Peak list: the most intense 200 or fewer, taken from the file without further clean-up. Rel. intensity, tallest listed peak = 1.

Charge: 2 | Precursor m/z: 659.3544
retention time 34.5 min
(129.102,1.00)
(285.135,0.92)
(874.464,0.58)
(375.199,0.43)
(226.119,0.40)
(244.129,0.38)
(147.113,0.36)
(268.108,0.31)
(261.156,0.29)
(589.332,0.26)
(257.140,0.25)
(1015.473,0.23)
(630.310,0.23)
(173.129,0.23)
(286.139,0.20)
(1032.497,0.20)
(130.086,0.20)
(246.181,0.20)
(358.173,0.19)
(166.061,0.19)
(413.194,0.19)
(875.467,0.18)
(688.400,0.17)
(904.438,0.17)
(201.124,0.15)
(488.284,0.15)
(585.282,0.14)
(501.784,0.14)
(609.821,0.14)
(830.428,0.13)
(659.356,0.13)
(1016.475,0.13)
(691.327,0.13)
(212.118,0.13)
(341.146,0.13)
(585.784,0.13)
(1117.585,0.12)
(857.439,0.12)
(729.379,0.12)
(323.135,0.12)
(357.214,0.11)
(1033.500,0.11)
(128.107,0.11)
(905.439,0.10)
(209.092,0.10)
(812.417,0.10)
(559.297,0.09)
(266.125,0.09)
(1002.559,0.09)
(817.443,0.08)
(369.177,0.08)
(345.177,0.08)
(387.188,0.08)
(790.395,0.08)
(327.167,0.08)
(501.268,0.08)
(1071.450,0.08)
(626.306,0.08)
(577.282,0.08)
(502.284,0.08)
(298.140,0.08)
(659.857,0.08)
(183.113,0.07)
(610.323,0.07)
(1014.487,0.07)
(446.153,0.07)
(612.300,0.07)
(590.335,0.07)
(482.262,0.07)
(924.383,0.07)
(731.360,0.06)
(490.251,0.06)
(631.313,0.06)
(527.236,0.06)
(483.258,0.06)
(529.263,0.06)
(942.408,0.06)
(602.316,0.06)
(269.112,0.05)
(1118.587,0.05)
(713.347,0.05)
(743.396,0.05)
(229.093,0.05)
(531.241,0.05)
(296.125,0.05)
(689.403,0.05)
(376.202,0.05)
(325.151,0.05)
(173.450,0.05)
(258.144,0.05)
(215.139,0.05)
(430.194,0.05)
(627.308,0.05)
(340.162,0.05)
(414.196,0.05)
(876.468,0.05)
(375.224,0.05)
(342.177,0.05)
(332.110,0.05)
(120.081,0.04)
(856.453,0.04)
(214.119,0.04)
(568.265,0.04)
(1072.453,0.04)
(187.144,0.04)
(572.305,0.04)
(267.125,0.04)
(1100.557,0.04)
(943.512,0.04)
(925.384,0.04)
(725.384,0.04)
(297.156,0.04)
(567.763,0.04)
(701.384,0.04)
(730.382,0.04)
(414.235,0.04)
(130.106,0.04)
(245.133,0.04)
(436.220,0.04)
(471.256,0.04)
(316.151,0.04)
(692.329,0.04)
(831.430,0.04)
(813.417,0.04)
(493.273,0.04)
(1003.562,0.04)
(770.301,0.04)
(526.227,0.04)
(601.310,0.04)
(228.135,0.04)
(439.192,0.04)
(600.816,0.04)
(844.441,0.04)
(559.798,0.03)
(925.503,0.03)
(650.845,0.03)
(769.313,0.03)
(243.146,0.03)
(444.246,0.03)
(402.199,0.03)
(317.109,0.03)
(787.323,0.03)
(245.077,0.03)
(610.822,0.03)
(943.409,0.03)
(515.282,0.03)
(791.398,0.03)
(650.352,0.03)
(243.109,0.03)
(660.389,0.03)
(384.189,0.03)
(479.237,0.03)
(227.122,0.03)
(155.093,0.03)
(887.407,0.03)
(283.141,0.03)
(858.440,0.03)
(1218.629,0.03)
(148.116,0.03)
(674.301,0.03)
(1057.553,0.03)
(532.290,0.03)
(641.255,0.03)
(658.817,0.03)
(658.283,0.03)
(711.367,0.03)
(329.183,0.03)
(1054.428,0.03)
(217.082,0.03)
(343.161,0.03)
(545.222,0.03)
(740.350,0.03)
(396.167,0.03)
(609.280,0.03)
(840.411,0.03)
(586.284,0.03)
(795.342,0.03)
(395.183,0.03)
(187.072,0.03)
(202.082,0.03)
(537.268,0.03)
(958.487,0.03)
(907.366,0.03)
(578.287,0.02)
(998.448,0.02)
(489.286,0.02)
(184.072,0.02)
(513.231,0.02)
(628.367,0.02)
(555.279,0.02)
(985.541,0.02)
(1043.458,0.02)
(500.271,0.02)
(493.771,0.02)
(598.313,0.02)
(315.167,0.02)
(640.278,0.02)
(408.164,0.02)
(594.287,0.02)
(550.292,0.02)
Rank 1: VTDKGEVTINNK, probability 0.99
Mods: none
Error: +0.5 ppm
From protein: Outer membrane autotransporter barrel domain protein (HMPREF0397_1639, D5REK4)
Species: Fusobacterium nucleatum
Observed mass: 1316.694 Da
Order taken from the database: none
Peaks accounted for:
ion	m/z
y1	147.11
y2	261.16
y3	375.20
y4	488.28
y5	589.33
y6	688.40
y7	817.44
y8	874.46
y9	1002.56
y9(2+)	501.78
y10	1117.59
y10(2+)	559.30
y11	1218.63
y11(2+)	609.82
b2	201.12
b3	316.15
b4	444.25
b5	501.27
b6	630.31
b7	729.38
b8	830.43
b9	943.51
b10	1057.55
y1-H2O	129.10
y1-NH3	130.09
y2-H2O	243.15
y2-NH3	244.13
y3-NH3	358.17
y4-NH3	471.26
y5-NH3	572.31
y8-H2O	856.45
y8-NH3	857.44
y9-NH3	985.54
y9-NH3(2+)	493.27
y10-NH3	1100.56
y10-H2O(2+)	550.29
y11-H2O(2+)	600.82
y11-NH3(2+)	601.31
b2-H2O	183.11
b3-H2O	298.14
b5-H2O	483.26
b6-H2O	612.30
b7-H2O	711.37
b8-H2O	812.42
b9-H2O	925.50
a2	173.13
a6	602.32
a7	701.38
precursor-H2O(2+)	650.35
precursor-NH3(2+)	650.85
precursor(2+)	659.36
internal GE	187.07
internal TI-CO	187.14
internal TI	215.14
internal TD	217.08
internal IN	228.14
internal NN	229.09
internal GEV	286.14
internal KGE-H2O	297.16
internal KGE	315.17
internal TDK-H2O	327.17
internal TIN	329.18
internal INN	342.18
internal TDK	345.18
internal GEVT	387.19
internal TDKG	402.20
internal KGEV	414.24
internal DKGE	430.19
y1-H2O iso1	130.11
y1 iso1	148.12
y2-NH3 iso1	245.13
y3 iso1	376.20
y4 iso1	489.29
y9-NH3(2+) iso1	493.77
y9(2+) iso1	502.28
y10(2+) iso1	559.80
y5 iso1	590.34
y11(2+) iso1	610.32
y11(2+) iso2	610.82
b6 iso1	631.31
precursor(2+) iso1	659.86
y6 iso1	689.40
b7 iso1	730.38
b8-H2O iso1	813.42
b8 iso1	831.43
y8-NH3 iso1	858.44
y8 iso1	875.47
y8 iso2	876.47
y9 iso1	1003.56
y10 iso1	1118.59
Probable co-eluting peptide: FHQNVNSDEVK (2+), giving y2 246.18, b2 285.14, y3 375.22, b3 413.19, y4 490.25, b4 527.24, y5 577.28, b5 626.31, y6 691.33, b6 740.35, y7 790.40, y8 904.44, b8 942.41, y9 1032.50, b9 1071.45

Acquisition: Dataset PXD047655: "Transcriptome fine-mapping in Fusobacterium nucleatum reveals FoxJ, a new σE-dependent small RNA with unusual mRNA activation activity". Origin (species): Fusobacterium nucleatum subsp. nucleatum ATCC 23726. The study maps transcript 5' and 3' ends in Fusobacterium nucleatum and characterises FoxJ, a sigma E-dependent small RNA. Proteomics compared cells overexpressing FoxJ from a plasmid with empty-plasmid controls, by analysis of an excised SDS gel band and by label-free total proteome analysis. The protease here was trypsin. Which instrument and fragmentation? Orbitrap Fusion and HCD.